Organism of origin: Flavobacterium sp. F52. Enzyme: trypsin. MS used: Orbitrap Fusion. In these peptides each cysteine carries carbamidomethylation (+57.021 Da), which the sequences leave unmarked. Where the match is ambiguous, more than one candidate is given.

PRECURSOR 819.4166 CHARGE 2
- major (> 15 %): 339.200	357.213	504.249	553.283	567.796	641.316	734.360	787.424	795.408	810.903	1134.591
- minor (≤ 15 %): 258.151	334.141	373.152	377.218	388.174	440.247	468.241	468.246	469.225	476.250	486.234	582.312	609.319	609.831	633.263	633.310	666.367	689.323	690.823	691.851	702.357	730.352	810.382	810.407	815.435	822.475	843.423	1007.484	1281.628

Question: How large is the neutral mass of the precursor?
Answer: 1636.819 Da, from (m/z − 1.00728) × 2.

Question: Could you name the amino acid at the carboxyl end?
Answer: R = arginine.

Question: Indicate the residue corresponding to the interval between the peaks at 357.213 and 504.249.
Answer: The gap amounts to 147.036; the matching residue is methionine (M) with oxidation at residue mass 147.035.

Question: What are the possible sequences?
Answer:
1. GISVM[+15.9949]PEIEIPGHSR [99%]

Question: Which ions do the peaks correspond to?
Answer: 553.283: y5 | 666.367: y6 | 795.408: y7 | 1134.591: y10 | 567.796: y10(2+) | 1281.628: y11 | 641.316: y11(2+) | 734.360: y13(2+) | 357.213: b4 | 504.249: b5 | 730.352: b7 | 843.423: b8 | 609.319: y11-64(2+) | 339.200: b4-18 | 440.247: b5-64 | 486.234: b5-18 | 476.250: a5 | 815.435: a8 | 787.424: precursor-64(2+) | 810.407: precursor-18(2+) | 810.903: precursor-17(2+) | 334.141: internal-SVM[+15.9949] | 469.225: internal-PEIE | 582.312: internal-PEIEI

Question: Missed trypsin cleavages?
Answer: No site was missed.

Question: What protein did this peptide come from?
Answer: beta-N-acetylhexosaminidase (exo I_1, A0AAC9D0U0, Flavobacterium anhuiense), residues 249 to 263; number of other genes with the same peptide: 2.

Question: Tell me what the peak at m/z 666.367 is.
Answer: m/z 666.367 is y6: the last 6 residues (IPGHSR), charge 1+.

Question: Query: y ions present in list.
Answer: y5, y6, y7, y10, y11 and y13.